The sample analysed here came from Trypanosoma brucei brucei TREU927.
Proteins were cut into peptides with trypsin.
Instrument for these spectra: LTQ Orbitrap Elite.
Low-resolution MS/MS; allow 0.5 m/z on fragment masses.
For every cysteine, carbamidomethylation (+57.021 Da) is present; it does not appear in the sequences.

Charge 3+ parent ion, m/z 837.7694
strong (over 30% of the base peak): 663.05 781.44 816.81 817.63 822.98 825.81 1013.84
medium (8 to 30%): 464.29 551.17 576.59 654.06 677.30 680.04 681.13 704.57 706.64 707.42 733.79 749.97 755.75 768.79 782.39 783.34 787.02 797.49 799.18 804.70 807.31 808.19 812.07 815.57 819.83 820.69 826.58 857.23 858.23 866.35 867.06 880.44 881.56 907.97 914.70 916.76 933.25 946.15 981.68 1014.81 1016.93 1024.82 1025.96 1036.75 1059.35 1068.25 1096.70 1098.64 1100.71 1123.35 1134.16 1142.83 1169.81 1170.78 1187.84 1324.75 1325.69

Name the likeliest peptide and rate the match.
NILLHLPLVSSPMDTVTESSMAR, probability 0.99

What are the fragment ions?
ion	m/z
y4	464.29
y5 or b10++	551.17
y12++	663.05
b6	704.57
y13++	706.64
y14++	749.97
y7	781.44
y7 isotope	782.39
b15++	816.81
b16++	866.35
y8	880.44
b8	914.70
b17++	916.76
y9	981.68
b9	1013.84
b9 isotope	1014.81
b19++	1024.82
b20++	1068.25
y10	1096.70
b10	1100.71
y21++	1142.83
b11	1187.84
y12	1324.75

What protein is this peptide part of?
Inosine-5'-monophosphate dehydrogenase (P50098), residues 54 to 76.

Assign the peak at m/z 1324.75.
The peak at m/z 1324.75 is the ion y12, which here means the last 12 residues (PMDTVTESSMAR), charge 1+.